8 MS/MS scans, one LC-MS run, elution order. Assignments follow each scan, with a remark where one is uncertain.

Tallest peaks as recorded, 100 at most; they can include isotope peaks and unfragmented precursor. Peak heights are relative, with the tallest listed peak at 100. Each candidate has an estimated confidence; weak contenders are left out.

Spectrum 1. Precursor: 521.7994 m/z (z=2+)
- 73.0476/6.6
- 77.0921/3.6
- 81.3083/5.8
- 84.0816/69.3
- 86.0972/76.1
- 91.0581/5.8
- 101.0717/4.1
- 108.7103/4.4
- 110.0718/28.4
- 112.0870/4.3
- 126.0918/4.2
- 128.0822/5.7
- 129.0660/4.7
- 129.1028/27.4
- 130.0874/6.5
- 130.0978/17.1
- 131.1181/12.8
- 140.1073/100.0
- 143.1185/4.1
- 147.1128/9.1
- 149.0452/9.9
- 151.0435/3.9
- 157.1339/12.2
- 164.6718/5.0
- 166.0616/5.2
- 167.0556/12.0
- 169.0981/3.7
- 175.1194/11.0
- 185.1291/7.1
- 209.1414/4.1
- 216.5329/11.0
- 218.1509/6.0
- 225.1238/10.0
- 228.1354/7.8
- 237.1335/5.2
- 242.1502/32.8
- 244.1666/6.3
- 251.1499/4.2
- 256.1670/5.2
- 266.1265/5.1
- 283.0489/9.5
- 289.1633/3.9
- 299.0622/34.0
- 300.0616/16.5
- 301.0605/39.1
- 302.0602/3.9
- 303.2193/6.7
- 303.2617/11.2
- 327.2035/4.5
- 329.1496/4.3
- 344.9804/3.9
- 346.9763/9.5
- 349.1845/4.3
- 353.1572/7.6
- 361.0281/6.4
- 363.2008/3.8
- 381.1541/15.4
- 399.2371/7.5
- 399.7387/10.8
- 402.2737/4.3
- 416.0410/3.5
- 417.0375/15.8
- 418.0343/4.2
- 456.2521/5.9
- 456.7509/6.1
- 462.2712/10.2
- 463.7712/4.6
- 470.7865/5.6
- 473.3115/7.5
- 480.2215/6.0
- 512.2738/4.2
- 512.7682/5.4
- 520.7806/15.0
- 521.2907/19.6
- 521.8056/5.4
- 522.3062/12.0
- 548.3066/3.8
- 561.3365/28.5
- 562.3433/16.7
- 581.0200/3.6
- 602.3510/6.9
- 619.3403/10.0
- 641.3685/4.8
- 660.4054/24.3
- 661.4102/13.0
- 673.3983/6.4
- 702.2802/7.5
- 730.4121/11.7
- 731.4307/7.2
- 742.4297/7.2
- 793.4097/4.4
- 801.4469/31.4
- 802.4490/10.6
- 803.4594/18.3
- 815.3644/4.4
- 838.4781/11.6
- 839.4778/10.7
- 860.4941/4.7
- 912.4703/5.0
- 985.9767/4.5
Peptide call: IQAGAEAK(prop)AK - good, 90%
Marked peaks: Imm-K-NH3 (84.08), Imm-L/I (86.10), Imm-Q (101.07), y1-H2O (129.10), y1-NH3 (130.09), y1 (147.11), y2 (218.15), b2-NH3 (225.12), b2 (242.15), internal AK(prop)A (327.20), internal AGAE (329.15), y3 (402.27), y9-H2O^2 (456.25), y9-NH3^2 (456.75), y4 (473.31), y5 (602.35), y6 (673.40), y7 (730.41), y8 (801.45), y8+i (802.45), y9-NH3 (912.47)

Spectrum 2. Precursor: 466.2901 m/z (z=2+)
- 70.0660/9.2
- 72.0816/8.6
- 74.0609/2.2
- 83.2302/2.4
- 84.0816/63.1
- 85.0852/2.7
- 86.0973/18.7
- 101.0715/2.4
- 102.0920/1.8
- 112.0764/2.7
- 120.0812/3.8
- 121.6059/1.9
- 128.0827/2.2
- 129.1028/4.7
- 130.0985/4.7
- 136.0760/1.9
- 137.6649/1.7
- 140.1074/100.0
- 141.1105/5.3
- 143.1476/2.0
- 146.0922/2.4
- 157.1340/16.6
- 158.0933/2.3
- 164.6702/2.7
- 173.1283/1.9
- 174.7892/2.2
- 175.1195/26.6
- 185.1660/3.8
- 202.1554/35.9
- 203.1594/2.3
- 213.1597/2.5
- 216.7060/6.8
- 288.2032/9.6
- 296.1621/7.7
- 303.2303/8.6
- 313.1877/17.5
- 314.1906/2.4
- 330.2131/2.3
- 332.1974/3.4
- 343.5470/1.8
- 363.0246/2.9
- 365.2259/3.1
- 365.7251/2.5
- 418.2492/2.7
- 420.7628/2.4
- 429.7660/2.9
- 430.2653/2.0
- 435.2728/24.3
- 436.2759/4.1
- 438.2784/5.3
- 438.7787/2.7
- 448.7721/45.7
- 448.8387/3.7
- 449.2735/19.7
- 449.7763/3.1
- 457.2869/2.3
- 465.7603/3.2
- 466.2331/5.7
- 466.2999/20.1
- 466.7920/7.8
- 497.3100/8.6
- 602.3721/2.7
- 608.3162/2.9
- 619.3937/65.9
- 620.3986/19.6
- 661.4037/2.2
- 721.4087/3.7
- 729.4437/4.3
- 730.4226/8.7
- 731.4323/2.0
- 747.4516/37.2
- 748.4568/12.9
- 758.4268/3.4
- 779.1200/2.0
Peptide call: (prop)-KGAK(prop)FLR - tentative, 50%; or K(prop)GAK(prop)FLR - tentative, 40%
The fragments leave the site open.
Marked peaks (top candidate): Imm-K-NH3 (84.08), Imm-K-NH3+i (85.09), Imm-L/I (86.10), Imm-F (120.08), a1 (157.13), y1-NH3 (158.09), y1 (175.12), y2 (288.20), b3-NH3 (296.16), b3 (313.19), b3+i (314.19), internal K(prop)F (332.20), y3-NH3 (418.25), y3 (435.27), y3+i (436.28), precursor-H2O^2 (457.29), b4 (497.31), y4-NH3 (602.37), y4 (619.39), y4+i (620.40), y6-NH3 (730.42), y6-NH3+i (731.43), y6 (747.45), y6+i (748.46)

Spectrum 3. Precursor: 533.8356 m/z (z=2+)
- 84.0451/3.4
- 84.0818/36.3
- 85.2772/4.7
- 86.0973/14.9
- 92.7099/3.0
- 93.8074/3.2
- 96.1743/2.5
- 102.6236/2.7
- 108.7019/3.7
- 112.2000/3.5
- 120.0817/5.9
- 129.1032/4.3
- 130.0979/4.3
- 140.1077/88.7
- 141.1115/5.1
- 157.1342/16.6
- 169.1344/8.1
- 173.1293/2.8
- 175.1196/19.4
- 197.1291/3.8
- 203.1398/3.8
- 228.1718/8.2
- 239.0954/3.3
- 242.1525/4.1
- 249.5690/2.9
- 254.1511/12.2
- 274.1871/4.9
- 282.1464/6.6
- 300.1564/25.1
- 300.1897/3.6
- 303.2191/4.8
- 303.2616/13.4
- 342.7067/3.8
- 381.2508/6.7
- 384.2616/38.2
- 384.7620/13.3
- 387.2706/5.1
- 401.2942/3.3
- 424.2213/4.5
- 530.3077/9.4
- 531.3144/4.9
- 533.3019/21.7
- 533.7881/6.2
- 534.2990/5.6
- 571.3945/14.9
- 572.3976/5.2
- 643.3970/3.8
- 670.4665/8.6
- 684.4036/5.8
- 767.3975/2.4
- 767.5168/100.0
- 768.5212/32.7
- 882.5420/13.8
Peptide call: K(prop)DPVK(prop)IVR - good, 85%; or (prop)-KDPVK(prop)IVR - speculative, 5%
The fragments leave the site open.
Marked peaks (top candidate): Imm-L/I (86.10), a1 (157.13), internal PV-CO (169.13), y1 (175.12), internal PV (197.13), y2 (274.19), b2-H2O (282.15), b2 (300.16), internal PVK(prop) (381.25), y6^2 (384.26), y6^2+i (384.76), y3 (387.27), y4 (571.39), y4+i (572.40), y5 (670.47), y6 (767.52), y6+i (768.52), y7 (882.54)

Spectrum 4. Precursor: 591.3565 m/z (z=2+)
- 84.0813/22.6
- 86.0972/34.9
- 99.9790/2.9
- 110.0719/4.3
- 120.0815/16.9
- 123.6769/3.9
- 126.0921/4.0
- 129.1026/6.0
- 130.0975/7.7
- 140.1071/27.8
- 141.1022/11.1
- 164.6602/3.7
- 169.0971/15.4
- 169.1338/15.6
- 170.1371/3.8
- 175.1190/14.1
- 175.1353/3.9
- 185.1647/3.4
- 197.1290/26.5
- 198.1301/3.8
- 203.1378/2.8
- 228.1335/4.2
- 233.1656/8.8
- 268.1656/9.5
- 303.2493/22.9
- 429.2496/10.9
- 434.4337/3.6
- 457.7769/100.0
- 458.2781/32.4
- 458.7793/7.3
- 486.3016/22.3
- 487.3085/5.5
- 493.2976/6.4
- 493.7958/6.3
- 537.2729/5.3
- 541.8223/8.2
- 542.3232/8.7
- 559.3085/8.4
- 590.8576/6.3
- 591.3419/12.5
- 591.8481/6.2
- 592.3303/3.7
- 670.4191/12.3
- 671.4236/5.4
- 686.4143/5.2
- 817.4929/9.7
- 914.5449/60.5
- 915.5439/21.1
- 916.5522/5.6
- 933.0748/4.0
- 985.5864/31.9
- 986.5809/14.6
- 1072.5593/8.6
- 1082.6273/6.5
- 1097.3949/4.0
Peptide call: VPAPFK(prop)PITR - good, 85%
Marked peaks: Imm-L/I (86.10), Imm-F (120.08), internal PA-CO (141.10), internal PA (169.10), a2 (169.13), a2+i (170.14), y1 (175.12), b2 (197.13), b2+i (198.13), b3 (268.17), internal PFK(prop) (429.25), y7^2 (457.78), y7^2+i (458.28), y7^2+2i (458.78), y4 (486.30), y4+i (487.31), y8^2 (493.30), y8^2+i (493.80), y9^2 (541.82), y9^2+i (542.32), y5 (670.42), y5+i (671.42), y6 (817.49), y7 (914.54), y7+i (915.54), y7+2i (916.55), y8 (985.59), y8+i (986.58), y9 (1082.63)

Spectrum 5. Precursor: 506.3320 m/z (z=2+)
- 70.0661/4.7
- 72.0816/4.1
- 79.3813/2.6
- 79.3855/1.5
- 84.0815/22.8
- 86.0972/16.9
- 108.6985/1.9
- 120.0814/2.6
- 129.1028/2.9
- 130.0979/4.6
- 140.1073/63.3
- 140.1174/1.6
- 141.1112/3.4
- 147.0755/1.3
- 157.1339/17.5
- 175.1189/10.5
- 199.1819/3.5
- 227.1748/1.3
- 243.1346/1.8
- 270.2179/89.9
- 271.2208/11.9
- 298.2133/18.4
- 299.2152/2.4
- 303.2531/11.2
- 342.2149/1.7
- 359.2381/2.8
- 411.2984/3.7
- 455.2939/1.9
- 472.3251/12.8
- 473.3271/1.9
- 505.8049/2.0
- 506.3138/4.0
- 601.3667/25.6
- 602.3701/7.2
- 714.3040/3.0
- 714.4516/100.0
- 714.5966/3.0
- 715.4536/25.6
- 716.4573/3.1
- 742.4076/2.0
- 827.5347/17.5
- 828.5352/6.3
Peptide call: K(prop)IIELK(prop)R - good, 90%
Marked peaks: Imm-L/I (86.10), a1 (157.13), y1 (175.12), internal II-CO (199.18), internal II (227.17), internal IE (243.13), a2 (270.22), a2+i (271.22), b2 (298.21), b2+i (299.22), y2-NH3 (342.21), y2 (359.24), b3 (411.30), y3-NH3 (455.29), y3 (472.33), y3+i (473.33), y4 (601.37), y4+i (602.37), y5 (714.45), y5+i (715.45), y5+2i (716.46), y6 (827.53), y6+i (828.54)

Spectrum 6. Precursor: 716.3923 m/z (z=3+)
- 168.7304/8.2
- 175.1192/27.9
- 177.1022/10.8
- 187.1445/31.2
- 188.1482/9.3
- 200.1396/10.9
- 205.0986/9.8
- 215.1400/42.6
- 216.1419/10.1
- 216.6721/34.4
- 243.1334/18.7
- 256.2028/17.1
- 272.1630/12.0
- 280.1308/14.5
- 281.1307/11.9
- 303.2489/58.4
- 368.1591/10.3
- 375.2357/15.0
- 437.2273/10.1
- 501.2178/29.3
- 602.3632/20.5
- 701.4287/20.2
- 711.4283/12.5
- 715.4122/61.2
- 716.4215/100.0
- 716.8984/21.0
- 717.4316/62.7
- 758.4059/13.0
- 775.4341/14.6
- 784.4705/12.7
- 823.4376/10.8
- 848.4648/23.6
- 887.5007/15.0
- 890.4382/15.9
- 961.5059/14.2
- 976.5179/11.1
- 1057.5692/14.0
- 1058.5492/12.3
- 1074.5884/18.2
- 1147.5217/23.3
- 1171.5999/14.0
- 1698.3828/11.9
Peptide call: KISSPTGSK(prop)DLQM(ox)VNISLR as its M+1 isotope - tentative, 40%
Marked peaks: y1 (175.12), y3 (375.24), y5 (602.36), y6 (701.43), b8 (758.41), y7-CH4SO (784.47), y7 (848.46), y8 (976.52)

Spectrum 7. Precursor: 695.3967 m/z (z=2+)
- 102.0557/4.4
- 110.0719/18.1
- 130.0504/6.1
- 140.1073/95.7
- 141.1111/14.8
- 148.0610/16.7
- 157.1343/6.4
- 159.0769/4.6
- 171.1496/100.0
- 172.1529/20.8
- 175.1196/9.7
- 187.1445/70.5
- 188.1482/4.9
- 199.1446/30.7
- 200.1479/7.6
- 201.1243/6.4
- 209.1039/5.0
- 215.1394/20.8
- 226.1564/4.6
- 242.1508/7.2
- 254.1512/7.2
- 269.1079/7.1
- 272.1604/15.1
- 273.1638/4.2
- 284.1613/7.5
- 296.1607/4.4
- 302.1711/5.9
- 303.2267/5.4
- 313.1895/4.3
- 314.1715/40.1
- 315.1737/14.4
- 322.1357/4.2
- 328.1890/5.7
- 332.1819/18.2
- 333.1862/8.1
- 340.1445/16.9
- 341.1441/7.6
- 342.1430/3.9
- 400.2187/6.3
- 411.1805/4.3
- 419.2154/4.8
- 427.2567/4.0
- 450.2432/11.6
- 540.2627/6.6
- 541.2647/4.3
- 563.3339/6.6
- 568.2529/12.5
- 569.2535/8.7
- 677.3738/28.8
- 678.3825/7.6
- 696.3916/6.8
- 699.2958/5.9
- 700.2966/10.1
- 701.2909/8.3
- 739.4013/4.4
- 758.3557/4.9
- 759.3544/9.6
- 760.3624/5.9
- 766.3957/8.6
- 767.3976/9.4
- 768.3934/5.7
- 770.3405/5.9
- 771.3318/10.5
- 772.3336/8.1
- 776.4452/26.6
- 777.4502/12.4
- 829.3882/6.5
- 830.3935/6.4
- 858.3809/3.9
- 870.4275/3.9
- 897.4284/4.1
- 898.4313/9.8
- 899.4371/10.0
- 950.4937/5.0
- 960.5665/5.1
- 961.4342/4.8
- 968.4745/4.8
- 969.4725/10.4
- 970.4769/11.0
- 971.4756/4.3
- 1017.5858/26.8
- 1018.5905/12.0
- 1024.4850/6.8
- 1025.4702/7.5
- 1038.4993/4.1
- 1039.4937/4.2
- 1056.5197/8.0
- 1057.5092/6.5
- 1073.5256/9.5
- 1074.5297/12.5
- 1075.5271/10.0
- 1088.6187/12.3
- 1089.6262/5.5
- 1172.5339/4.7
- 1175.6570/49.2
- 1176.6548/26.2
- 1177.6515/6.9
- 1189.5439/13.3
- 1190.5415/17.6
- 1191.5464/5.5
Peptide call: TISAGK(prop)VNLGAFR - good, 90%
Marked peaks: y1 (175.12), a2 (187.14), a2+i (188.15), b2 (215.14), internal LGA (242.15), internal ISA-H2O (254.15), internal ISA (272.16), internal ISA+i (273.16), b3-H2O (284.16), b3 (302.17), internal AGK(prop) (313.19), internal SAGK(prop) (400.22), y4 (450.24), y5 (563.33), y6 (677.37), y6+i (678.38), y7 (776.45), y7+i (777.45), y8 (960.57), y9 (1017.59), y9+i (1018.59), y10 (1088.62), y10+i (1089.63), y11 (1175.66), y11+i (1176.65), y11+2i (1177.65)

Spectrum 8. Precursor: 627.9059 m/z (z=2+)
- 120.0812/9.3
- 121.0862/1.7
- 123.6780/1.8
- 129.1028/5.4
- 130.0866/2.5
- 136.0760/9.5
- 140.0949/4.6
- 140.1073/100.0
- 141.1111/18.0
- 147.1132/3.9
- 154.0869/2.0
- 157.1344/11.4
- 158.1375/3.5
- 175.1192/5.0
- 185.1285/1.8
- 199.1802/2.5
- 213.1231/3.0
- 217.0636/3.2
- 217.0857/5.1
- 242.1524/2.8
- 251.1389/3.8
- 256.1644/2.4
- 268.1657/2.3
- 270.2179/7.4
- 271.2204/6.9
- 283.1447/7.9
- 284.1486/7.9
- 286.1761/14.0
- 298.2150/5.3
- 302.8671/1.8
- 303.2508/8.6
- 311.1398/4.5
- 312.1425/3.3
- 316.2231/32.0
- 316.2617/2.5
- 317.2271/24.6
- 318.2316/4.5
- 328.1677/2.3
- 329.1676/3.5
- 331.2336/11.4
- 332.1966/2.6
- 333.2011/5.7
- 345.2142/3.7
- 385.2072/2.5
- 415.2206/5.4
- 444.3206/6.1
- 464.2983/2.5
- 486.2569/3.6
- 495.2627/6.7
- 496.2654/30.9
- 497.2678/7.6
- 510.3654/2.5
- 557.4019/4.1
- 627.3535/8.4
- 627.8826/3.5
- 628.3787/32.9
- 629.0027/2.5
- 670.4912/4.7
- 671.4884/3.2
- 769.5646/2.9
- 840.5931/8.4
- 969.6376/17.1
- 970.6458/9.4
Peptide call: TK(prop)EAVLLLK(prop)K - good, 90%
Marked peaks: y1-H2O (129.10), y1-NH3 (130.09), y1 (147.11), b2-H2O (268.17), b2 (286.18), y2 (331.23), internal K(prop)EA (385.21), b3 (415.22), y3 (444.32), b4 (486.26), y4 (557.40), y5 (670.49), y5+i (671.49), y6 (769.56), y7 (840.59), y8 (969.64), y8+i (970.65)

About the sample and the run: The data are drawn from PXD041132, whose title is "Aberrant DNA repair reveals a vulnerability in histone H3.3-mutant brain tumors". The sample was obtained from Homo sapiens. Sample details: run type: blank. Enzyme: trypsin. Instrument used: Q Exactive HF. Fragmentation used: HCD.